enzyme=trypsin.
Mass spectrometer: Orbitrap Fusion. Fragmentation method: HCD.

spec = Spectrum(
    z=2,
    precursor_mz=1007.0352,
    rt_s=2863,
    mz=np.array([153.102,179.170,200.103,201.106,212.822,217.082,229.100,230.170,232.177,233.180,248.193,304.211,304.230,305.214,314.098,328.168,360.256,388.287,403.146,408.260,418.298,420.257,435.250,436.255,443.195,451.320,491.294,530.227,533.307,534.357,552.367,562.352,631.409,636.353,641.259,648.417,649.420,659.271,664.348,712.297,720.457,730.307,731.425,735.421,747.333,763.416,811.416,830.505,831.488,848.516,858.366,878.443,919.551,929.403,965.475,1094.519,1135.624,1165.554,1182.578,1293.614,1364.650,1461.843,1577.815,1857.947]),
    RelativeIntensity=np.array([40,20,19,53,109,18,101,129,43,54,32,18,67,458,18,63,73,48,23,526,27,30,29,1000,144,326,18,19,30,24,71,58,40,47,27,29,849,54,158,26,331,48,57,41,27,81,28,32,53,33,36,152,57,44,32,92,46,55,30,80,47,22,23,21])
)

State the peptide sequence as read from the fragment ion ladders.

The precursor's neutral mass is 2012.056 Da, given m/z 1007.0352 and charge 2+.

y ions: C-terminus first, starting mass water plus a proton (19.018):
y1 451.320: +432.302 = K(+304.21)
y2 552.367: +101.047 = T
y3 649.420: +97.053 = P
y4 720.457: +71.037 = A
y5 848.516: +128.059 = Q
y6 919.551: +71.035 = A
y8 1135.624: +216.073 = a gap (could be D + T, or E + S, in either order)
y 1577.815: +442.191 = a gap, not read here
Remaining mass between the last y ion and MH+: 435.25 = M with the terminal +304.21

b series, reading in from the N-terminus, initial value a proton (1.007):
b1 436.255: +435.248 = M with the terminal +304.21
b2 533.307: +97.052 = P
b3 664.348: +131.041 = M
b4 763.416: +99.068 = V
b5 878.443: +115.027 = D
b6 965.475: +87.032 = S
b7 1094.519: +129.044 = E
b8 1165.554: +71.035 = A
b9 1293.614: +128.060 = Q
b10 1364.650: +71.036 = A
From: last b ion; to: whole peptide (MH+ - H2O); difference: 630.40 = a gap, not read here

It matches [+304.2071]-MPMVDSEAQAPTK[+304.2071], which is 2012.057 Da by calculation.

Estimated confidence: 99%
Peaks accounted for: {"200.103": "int. AQ", "201.106": "int. PM-CO", "217.082": "int. SE", "229.100": "int. PM", "305.214": "intact tag", "328.168": "int. PMV", "403.146": "int. DSEA", "408.260": "a1", "436.255": "b1", "443.195": "int. PMVD", "451.320": "y1", "530.227": "int. PMVDS", "533.307": "b2", "534.357": "y2-H2O", "552.367": "y2", "631.409": "y3-H2O", "636.353": "a3", "649.420": "y3", "659.271": "int. PMVDSE", "664.348": "b3", "720.457": "y4", "735.421": "a4", "763.416": "b4", "830.505": "y5-H2O", "831.488": "y5-NH3", "848.516": "y5", "878.443": "b5", "919.551": "y6", "965.475": "b6", "1094.519": "b7", "1135.624": "y8", "1165.554": "b8", "1293.614": "b9", "1364.650": "b10", "1577.815": "y12"}